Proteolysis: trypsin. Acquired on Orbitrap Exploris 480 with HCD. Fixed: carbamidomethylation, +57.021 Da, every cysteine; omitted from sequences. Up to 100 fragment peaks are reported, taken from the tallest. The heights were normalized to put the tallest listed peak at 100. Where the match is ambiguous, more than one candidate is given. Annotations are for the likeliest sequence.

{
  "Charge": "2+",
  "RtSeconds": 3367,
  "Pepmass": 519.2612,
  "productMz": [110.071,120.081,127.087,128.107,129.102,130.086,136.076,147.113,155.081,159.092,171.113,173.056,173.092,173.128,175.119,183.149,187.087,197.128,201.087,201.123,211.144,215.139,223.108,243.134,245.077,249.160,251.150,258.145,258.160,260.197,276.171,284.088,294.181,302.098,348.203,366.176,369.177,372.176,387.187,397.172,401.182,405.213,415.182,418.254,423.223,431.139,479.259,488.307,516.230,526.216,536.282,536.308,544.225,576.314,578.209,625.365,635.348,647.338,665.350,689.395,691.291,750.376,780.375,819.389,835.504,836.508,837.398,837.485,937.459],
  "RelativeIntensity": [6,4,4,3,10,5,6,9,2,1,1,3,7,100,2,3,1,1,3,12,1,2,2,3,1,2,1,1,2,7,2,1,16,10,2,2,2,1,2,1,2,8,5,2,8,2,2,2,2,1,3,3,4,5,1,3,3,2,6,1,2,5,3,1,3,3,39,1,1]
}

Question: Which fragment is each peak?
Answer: 120.08: imm. F, 129.10: y1-H2O+, 130.09: y1-NH3+, 147.11: y1+, 171.11: int. LG, 173.06: int. GD, 173.13: a2+, 201.12: b2+, 215.14: int. EI-CO, 243.13: int. EI, 245.08: int. DE, 258.15: b3+, 276.17: y2-H2O+, 284.09: int. GDE-H2O, 294.18: y2+, 302.10: int. GDE, 372.18: int. EIE, 405.21: y3-H2O+, 415.18: int. LGDE, 423.22: y3+, 536.31: y4+, 647.34: y5-H2O+, 665.35: y5+, 780.38: y6+, 819.39: y7-H2O+, 837.40: y7+

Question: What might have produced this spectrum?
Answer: SLGDEIEFK
Confidence: 99%

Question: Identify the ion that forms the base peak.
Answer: What appears at m/z 173.128 is a2+, namely the first 2 residues (SL), charge 1+, minus CO.